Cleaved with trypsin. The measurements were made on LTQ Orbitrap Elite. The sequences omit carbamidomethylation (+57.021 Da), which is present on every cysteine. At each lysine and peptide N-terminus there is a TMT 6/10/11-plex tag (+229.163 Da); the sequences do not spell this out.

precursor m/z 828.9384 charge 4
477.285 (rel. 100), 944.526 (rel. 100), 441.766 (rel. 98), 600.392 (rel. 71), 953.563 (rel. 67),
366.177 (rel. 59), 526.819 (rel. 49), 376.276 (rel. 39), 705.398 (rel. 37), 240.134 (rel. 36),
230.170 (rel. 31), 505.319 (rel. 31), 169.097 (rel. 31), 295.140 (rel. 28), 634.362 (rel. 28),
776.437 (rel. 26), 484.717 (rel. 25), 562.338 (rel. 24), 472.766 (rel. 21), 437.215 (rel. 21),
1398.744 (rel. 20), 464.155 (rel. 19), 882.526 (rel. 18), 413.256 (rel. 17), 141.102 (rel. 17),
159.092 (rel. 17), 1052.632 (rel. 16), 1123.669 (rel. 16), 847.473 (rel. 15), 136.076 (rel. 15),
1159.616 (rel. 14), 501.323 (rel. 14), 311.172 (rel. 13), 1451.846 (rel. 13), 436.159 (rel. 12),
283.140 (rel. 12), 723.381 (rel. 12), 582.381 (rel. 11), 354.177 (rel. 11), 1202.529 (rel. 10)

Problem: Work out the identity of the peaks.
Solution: {"376.28": "y1", "505.32": "y2", "634.36": "y3", "705.40": "y4", "776.44": "y5", "847.47": "y6", "944.53": "y7", "472.77": "y7^2", "1159.62": "y10", "1398.74": "y13", "501.32": "b3", "600.39": "b4", "882.53": "b8", "953.56": "b9", "1052.63": "b10", "1123.67": "b11", "1451.85": "b15", "582.38": "b4-18", "141.10": "int(PA-28)", "169.10": "int(PA)", "240.13": "int(AAP)", "283.14": "int(PAGG)", "311.17": "int(AAPA)", "354.18": "int(PAGGA)", "464.16": "int(PGS(+79.97)AA)", "230.17": "whole tag"}

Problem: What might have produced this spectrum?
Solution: LASVPAGGAVAVSAAPGS(+79.97)AAPAAGSAPAAAEEK (confidence 85%) or LASVPAGGAVAVS(+79.97)AAPGSAAPAAGSAPAAAEEK (confidence 10%)

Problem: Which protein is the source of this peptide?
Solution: Large ribosomal subunit protein P2 (Rplp2, P02401), residues 62 to 94 (other genes whose proteins hold it: 2).

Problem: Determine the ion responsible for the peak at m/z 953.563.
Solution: The annotation at m/z 953.563 is b9, which stands for the first 9 residues (LASVPAGGA), charge 1+.

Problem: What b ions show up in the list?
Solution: b3, b4, b8, b9, b10, b11 and b15.